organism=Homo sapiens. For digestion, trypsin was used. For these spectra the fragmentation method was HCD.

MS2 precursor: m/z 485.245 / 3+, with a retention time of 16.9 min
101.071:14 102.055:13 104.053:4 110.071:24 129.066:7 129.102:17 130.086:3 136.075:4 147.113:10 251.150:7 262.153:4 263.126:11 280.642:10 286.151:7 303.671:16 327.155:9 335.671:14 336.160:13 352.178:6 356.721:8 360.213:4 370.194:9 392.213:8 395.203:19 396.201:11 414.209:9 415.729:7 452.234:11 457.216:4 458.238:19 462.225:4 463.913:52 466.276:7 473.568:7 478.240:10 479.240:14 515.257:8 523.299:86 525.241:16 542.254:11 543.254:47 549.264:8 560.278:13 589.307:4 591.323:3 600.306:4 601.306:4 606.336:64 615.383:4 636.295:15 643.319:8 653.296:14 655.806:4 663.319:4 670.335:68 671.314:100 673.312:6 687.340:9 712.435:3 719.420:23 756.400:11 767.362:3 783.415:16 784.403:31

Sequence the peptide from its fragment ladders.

Neutral mass 1452.713 Da (precursor m/z 485.245, 3+).

From a start of water plus a proton (19.018), the y ions read from the C-terminal end:
y1 147.113: +128.095 = K
y3 466.276: +319.163 = a gap (could be R + Y, in either order)
y4 523.299: +57.023 = G
y5 670.335: +147.036 = M(+15.99)
y6 783.415: +113.080 = L/I
The gap from the last y ion to the whole peptide (MH+) is 670.31, which corresponds to unidentified residues

b series, read from the N-terminus, beginning at a proton (1.007):
b2 286.151: +285.144 = a gap (could be E + R, or V + W, in either order)
b3 414.209: +128.058 = Q
b4 543.254: +129.045 = E
b5 671.314: +128.060 = Q
b6 784.403: +113.089 = L/I

Together the steps give (285.144 Da)QEQLM[Oxidation]G(319.163 Da)K, with each open stretch written as its mass. Each L may be isoleucine.

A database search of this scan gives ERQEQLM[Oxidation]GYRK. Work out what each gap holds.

285.144 = ER (calculated 285.144)
319.163 = YR (calculated 319.164)
Whole peptide: calculated 1452.714 Da, measured 1452.713.

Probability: 99%
Peak labels:
671.31: b(5)
523.30: y(4)
670.34: y(5)
606.34: y(5)-CH4SO
463.91: prec-CH4SO^3+
543.25: b(4)
784.40: b(6)
719.42: y(6)-CH4SO
129.10: y(1)-H2O
303.67: y(5)-CH4SO^2+
783.42: y(6)
525.24: b(4)-H2O
335.67: y(5)^2+
653.30: b(5)-H2O
101.07: immonium Q
479.24: prec-H2O^3+
336.16: b(5)^2+
102.06: a(1)
396.20: b(3)-H2O
263.13: b(4)-H2O^2+
756.40: a(6)
147.11: y(1)
414.21: b(3)
327.16: b(5)-H2O^2+
515.26: a(4)
392.21: y(6)^2+
643.32: a(5)
466.28: y(3)
286.15: b(2)
136.08: immonium Y
262.15: y(4)^2+
360.21: y(6)-CH4SO^2+
104.05: immonium M
457.22: b(7)-H2O^2+
767.36: b(6)-NH3
130.09: y(1)-NH3